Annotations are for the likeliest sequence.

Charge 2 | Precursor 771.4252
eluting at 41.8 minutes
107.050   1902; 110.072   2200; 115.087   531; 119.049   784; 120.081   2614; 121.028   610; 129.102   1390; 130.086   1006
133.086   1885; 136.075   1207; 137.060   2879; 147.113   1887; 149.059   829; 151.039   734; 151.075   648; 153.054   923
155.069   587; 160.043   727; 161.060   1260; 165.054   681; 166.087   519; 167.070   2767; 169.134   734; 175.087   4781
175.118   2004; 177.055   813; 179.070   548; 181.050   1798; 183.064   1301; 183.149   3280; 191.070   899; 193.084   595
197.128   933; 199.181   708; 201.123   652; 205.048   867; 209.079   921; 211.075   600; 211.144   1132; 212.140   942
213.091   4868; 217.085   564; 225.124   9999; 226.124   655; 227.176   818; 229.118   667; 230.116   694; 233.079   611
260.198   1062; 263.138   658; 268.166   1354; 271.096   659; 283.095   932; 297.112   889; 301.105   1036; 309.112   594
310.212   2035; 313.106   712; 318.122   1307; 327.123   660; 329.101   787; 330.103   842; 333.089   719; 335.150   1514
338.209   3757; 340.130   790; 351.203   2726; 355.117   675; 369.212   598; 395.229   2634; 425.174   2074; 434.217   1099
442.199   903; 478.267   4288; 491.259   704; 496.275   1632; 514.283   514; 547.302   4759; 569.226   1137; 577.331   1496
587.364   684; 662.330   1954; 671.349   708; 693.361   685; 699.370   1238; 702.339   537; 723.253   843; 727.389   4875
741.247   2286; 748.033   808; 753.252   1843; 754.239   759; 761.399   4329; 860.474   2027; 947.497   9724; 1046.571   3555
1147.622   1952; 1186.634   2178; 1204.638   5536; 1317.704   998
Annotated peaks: 175.118 y1 +R; 335.150 y2 +C[Carbamidomethyl]; 434.217 y3 +V; 547.302 y4 +L; 662.330 y5 +D; 761.399 y6 +V; 860.474 y7 +V; 947.497 y8 +S; 1046.571 y9 +V; 1147.622 y10 +T; 1204.638 y11 +G; 1317.704 y12 +I; 225.124 b2 +[Formyl]-VP; 338.209 b3 +I; 395.229 b4 +G; 496.275 b5 +T; 318.122 y2-17; 1186.634 y11-18; 699.370 y13-17^2+; 478.267 b5-18; 577.331 b6-18; 197.128 a2; 310.212 a3; 183.149 internal PI-28; 201.123 internal TV; 211.144 internal PI; 229.118 internal DL; 268.166 internal PIG; 369.212 internal PIGT
Candidate sequences:
#1 [Formyl]-VPIGTVSVVDLVC[Carbamidomethyl]R - 90%
Modifications: formylation on the N-terminus and carbamidomethylation on C13
Elemental formula: C67H116N18O21S
Monoisotopic mass: 1540.8283 Da
Intensity explained: 48%
Order not fixed by the main ion series: V1-P2

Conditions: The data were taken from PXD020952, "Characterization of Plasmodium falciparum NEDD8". The sample derives from Plasmodium falciparum D10. Saponin-isolated asynchronous erythrocytic parasites lysed; anti-HA immunoprecipitation with protein A/G magnetic beads; eluate briefly run into SDS-PAGE, in-gel trypsin digestion, C18 ZipTip desalting; LC-MS/MS on Q Exactive HF with HCD. The sample: strain: D10; material: asexual erythrocytic stage parasites (saponin-isolated); treatment: anti-HA immunoprecipitation; medium: RPMI1640-albumax in human erythrocytes; time: asynchronous culture; extract: anti-HA immunoprecipitate, in-gel trypsin digest. The digest was prepared with trypsin. Acquired on Q Exactive HF with HCD.